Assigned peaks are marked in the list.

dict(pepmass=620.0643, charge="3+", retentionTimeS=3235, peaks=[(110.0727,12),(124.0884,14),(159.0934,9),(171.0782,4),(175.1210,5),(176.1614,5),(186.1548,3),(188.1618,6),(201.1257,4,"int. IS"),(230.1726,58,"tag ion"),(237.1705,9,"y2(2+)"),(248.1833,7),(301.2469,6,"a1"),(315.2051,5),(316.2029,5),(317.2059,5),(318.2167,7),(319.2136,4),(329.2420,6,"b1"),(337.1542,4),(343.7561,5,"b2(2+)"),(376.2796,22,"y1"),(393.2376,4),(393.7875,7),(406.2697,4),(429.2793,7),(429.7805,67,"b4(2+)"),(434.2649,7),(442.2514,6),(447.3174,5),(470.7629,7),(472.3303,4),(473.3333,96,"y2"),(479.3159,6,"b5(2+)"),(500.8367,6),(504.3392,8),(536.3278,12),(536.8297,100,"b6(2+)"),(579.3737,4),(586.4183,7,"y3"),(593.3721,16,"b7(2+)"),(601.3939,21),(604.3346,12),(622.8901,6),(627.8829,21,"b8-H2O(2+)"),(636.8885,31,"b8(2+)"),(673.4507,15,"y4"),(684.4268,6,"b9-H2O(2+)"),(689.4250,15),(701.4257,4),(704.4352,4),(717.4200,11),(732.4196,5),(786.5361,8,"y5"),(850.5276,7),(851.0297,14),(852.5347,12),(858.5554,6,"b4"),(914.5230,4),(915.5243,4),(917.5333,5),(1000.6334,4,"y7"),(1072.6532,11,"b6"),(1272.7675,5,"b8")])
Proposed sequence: [TMT6plex]-VK[TMT6plex]GDVDISLPK[TMT6plex] [very high]
Modified residues: a TMT 6/10/11-plex tag on the N-terminus, a TMT 6/10/11-plex tag on K2 and a TMT 6/10/11-plex tag on K11 | Elemental formula: C76[13C]12H151N16[15N]3O23 | Precursor mass error: +9.0 ppm | Share of listed intensity explained: 63% | Bond coverage: 9 of 10 | Protein: AHNAK nucleoprotein (Ahnak, E9Q616)

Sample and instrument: Sample conditions: organism: Mus musculus; material: skin; treatment: vehicle (propylene glycol, ethanol, water); time: 1 week; fraction: 4. Digested with trypsin. Instrument = Q Exactive; fragmentation = HCD.